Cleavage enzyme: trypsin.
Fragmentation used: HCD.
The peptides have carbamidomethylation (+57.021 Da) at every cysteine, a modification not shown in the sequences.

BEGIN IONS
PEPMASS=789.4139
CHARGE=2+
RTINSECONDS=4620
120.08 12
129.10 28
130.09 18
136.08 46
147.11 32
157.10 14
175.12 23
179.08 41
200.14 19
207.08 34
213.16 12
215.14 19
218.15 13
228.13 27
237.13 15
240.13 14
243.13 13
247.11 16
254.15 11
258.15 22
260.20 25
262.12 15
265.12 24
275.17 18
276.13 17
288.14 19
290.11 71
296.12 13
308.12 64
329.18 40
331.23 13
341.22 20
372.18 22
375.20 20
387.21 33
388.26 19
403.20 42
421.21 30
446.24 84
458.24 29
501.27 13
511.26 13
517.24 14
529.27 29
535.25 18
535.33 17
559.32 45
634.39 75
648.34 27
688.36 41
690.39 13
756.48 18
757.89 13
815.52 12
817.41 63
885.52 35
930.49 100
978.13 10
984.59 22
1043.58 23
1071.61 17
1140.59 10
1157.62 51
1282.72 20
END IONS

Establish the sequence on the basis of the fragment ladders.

Given a precursor m/z of 789.4139 and a charge of 2+, the neutral mass equals 1576.813 Da.

Starting from water plus a proton (19.018), the y series reads from the C-terminus:
y1 147.11: +128.09 = K
y2 275.17: +128.06 = Q
y ion 446.24: +171.07 = possibly G + N (order not shown)
y ion 559.32: +113.08 = L/I
y ion 688.36: +129.04 = E
y ion 817.41: +129.05 = E
y ion 930.49: +113.08 = L/I
y ion 1043.58: +113.09 = L/I
y ion 1157.62: +114.04 = N
Remainder from the last y ion to MH+: 420.20 = a gap, left open

b ions read from the N-terminal end; the starting point is a proton (1.007):
b1 207.08: +206.07 = Y with the terminal +43.01
b2 308.12: +101.04 = T
b3 421.21: +113.09 = L/I
b4 535.25: +114.04 = N
b5 648.34: +113.09 = L/I

Reading, N- to C-terminus: (+43.01)-YTLNLLEEL[gap 171.07]QK (unresolved stretches are given as masses). Mass does not tell L from I, so L stands for either.

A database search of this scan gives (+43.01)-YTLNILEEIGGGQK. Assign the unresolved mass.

- GGG: calculated 171.064, observed 171.07
Peptide mass: 1576.810 Da (calculated).

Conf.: 0.99
Ions assigned: y1 = 147.11 | y2 = 275.17 | y5 = 446.24 | y6 = 559.32 | y7 = 688.36 | y8 = 817.41 | y9 = 930.49 | y10 = 1043.58 | y11 = 1157.62 | b1 = 207.08 | b2 = 308.12 | b3 = 421.21 | b4 = 535.25 | b5 = 648.34 | y1-H2O = 129.10 | y1-NH3 = 130.09 | y2-NH3 = 258.15 | y11-NH3 = 1140.59 | b2-H2O = 290.11 | b3-H2O = 403.20 | b4-H2O = 517.24 | a1 = 179.08 | internal LN-CO = 200.14 | internal TL = 215.14 | internal LN = 228.13 | internal LE = 243.13 | internal TLN = 329.18 | internal LNI = 341.22 | internal LEE = 372.18 | imm. Y = 136.08